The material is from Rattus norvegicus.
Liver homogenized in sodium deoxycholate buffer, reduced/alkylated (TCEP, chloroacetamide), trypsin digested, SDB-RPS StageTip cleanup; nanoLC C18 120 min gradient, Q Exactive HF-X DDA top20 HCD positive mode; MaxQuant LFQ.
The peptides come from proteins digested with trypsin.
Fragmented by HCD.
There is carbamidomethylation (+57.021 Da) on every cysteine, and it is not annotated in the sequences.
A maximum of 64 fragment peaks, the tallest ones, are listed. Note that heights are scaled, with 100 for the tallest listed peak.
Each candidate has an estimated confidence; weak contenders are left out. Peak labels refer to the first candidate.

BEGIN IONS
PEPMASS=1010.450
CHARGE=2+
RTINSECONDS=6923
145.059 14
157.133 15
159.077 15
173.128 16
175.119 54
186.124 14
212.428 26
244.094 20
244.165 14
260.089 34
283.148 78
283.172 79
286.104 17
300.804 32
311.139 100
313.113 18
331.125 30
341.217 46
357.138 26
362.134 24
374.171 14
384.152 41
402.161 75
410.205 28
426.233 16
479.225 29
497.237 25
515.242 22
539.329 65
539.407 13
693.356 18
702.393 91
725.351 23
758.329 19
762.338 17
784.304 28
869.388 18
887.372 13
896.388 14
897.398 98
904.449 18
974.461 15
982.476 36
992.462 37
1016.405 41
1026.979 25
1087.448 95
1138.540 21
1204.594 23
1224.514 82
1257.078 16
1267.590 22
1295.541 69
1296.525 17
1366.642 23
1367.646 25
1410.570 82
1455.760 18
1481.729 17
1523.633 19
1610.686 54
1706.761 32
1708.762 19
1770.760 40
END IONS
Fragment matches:
175.119: y1
283.148: a2
311.139: b2
410.205: b3
479.225: b4-H2O
497.237: b4
725.351: b6
758.329: y5
762.338: y12 2+
887.372: y6
1016.405: y7
1087.448: y8
1224.514: y9
1295.541: y10
1410.570: y11
1523.633: y12
1610.686: y13
Sequence: YFVSIDAHAEECFFER (prob. 0.99)
Intensity explained: 38%; Backbone bonds with an ion: 11 of 15; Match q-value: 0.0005; Measured neutral mass: 2018.885 Da; Peptide ends: one end was not made by the enzyme; Order not shown by the fragments: Y1-F2, C12-E15